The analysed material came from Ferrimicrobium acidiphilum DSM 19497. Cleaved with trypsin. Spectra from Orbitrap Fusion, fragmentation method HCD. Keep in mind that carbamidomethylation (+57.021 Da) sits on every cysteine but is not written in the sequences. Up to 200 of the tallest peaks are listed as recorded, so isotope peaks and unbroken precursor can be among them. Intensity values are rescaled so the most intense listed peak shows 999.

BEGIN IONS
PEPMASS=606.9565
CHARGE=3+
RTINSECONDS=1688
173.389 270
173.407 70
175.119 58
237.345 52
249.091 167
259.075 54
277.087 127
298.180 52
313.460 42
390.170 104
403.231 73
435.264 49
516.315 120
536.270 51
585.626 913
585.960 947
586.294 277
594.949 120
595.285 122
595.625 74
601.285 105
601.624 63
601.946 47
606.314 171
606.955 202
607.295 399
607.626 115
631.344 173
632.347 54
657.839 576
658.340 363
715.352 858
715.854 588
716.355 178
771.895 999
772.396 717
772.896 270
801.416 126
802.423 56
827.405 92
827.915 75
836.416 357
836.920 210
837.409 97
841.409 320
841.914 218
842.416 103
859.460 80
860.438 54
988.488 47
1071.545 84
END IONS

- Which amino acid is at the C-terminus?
  R = arginine.

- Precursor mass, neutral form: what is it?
  Applying (m/z − 1.00728) × 3 yields 1817.848 Da.

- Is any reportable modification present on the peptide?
  Yes, namely oxidation on M1 and deamidation on N8.

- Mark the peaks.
  771.895 y13++ | 585.960 parent-CH4SO+++ M+1 | 585.626 parent-CH4SO+++ | 715.352 y12++ | 772.396 y13++ M+1 | 715.854 y12++ M+1 | 657.839 y11++ | 607.295 parent+++ M+1 | 658.340 y11++ M+1 | 836.416 y14++ | 586.294 parent-CH4SO+++ M+2 | 772.896 y13++ M+2 | 836.920 y14++ M+1 | 606.955 parent+++ | 716.355 y12++ M+2 | 631.344 y5+ | 249.091 a2+ | 277.087 b2+ | 516.315 y4+ | 607.626 parent+++ M+2 | 601.285 parent-NH3+++ | 390.170 b3+ | 827.405 y14-H2O++ | 1071.545 y9+ | 859.460 y7+ | 403.231 y3+ | 601.624 parent-NH3+++ M+1 | 175.119 y1+ | 632.347 y5+ M+1 | 259.075 b2-H2O+ | 536.270 y9++

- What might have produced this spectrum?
  M(ox)EIDSRPN(deam)EVDIVER, fairly confident

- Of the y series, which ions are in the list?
  y1, y3, y4, y5, y7, y9, y11, y12, y13 and y14.